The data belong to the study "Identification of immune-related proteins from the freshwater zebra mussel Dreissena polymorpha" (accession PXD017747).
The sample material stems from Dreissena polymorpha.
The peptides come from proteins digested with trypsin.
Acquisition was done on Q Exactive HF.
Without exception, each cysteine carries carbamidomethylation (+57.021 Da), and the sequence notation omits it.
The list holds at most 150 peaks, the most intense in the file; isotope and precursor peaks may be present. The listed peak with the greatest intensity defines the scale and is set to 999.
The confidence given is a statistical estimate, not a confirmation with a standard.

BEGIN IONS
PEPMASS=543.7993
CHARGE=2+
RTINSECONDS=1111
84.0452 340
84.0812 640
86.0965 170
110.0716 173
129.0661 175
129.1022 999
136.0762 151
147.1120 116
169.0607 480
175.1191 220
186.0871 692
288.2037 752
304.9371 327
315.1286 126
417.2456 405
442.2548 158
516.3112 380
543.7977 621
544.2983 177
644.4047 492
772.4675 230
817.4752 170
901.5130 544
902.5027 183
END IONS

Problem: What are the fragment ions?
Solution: immonium E-18 at 84.0452; immonium K-17 at 84.0812; immonium L/I at 86.0965; b2-17 at 169.0607; y1 at 175.1191; b2 at 186.0871; y2 at 288.2037; b3 at 315.1286; y3 at 417.2456; y7-18^2 at 442.2548; y4 at 516.3112; parent^2 at 543.7977; parent^2 iso1 at 544.2983; y5 at 644.4047; y6 at 772.4675; y7 at 901.5130

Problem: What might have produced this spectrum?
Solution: {"GQEQKVELR": "99%"}

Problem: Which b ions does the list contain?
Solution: b2 and b3.

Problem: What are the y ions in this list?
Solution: y1, y2, y3, y4, y5, y6 and y7.

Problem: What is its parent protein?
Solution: beta-N-acetylhexosaminidase (DPMN_001001, A0A9D4MGY9), residues 937 to 945 (other genes whose proteins hold it: 1).